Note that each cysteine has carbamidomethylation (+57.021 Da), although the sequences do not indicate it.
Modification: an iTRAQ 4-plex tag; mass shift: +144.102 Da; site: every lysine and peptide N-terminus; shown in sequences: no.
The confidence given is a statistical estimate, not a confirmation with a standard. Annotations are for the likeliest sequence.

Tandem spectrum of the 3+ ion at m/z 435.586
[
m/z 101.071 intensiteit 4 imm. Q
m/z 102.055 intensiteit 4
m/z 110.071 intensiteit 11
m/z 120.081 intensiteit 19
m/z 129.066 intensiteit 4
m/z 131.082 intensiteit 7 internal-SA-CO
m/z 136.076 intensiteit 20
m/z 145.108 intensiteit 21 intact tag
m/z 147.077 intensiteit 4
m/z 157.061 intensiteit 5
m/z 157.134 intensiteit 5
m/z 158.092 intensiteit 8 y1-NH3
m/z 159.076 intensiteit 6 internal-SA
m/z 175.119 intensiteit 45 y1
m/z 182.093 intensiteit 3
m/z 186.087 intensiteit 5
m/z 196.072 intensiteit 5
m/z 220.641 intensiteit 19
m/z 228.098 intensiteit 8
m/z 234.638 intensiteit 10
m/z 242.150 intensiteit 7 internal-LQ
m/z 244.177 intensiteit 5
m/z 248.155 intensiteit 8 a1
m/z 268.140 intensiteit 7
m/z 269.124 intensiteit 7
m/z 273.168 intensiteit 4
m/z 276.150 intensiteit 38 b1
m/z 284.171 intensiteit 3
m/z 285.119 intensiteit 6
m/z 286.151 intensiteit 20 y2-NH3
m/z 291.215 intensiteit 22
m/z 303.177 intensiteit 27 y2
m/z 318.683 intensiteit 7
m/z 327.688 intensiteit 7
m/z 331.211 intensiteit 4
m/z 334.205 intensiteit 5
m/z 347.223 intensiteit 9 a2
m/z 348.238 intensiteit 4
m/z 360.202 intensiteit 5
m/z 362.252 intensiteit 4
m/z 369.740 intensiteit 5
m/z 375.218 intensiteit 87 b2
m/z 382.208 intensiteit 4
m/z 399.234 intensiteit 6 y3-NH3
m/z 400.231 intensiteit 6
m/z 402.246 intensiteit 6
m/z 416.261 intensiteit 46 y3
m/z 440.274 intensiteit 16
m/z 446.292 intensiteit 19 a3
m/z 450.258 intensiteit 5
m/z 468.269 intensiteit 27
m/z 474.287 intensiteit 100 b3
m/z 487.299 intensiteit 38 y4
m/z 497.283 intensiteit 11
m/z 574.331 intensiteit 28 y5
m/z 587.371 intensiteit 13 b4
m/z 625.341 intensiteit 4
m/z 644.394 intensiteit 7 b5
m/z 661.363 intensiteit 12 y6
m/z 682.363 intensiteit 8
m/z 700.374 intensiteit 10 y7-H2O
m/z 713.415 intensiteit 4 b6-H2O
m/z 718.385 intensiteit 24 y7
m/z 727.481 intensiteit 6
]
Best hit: MVVLGSSALQR, probability 0.99
Mods: only the fixed ones
Chemical formula: C53[13C]3H101N16[15N]O16S
Calculated monoisotopic mass: 1303.7404 Da
Intensity explained: 66%
Bonds covered: 10 of 10
Organism: Mus musculus
Observed mass: 1303.736 Da
Peptide ends: one end was not made by the enzyme

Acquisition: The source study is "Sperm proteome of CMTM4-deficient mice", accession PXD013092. Sample from Mus musculus. The sample: material: sperm; itraq mix: Cmtm4 knockout and wild type. The peptides result from digestion with trypsin. The peptides were measured on Q Exactive.